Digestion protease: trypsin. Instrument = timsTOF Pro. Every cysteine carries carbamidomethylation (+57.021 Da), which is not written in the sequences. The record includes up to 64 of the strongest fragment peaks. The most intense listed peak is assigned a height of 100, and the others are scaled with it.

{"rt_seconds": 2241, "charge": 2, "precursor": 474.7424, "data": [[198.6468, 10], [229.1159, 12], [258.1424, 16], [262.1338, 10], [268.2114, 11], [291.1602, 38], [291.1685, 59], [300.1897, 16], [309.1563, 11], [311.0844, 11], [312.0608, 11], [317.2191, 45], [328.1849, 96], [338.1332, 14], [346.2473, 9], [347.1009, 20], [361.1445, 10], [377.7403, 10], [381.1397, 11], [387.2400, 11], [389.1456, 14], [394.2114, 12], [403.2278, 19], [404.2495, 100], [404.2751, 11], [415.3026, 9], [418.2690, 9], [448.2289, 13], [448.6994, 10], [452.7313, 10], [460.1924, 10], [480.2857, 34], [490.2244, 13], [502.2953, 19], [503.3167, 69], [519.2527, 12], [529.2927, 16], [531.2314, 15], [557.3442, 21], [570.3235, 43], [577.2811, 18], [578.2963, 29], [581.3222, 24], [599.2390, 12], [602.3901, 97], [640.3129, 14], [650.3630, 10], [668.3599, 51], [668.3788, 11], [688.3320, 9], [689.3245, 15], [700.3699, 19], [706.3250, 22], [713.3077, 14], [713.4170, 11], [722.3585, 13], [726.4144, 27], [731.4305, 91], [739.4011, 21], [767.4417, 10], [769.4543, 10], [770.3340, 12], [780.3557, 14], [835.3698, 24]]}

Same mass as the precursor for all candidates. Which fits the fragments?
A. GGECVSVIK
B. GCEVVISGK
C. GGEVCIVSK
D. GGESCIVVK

B (GCEVVISGK).

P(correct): 99%
Matched peaks:
y4+	404.2495
y6+	602.3901
internal EVV	328.1849
y7+	731.4305
y5+	503.3167
y3+	291.1685
b3+	347.1009
internal ISG	258.1424
internal VIS	300.1897
internal CEV	389.1456
b6-H2O+	640.3129
y7-H2O+	713.4170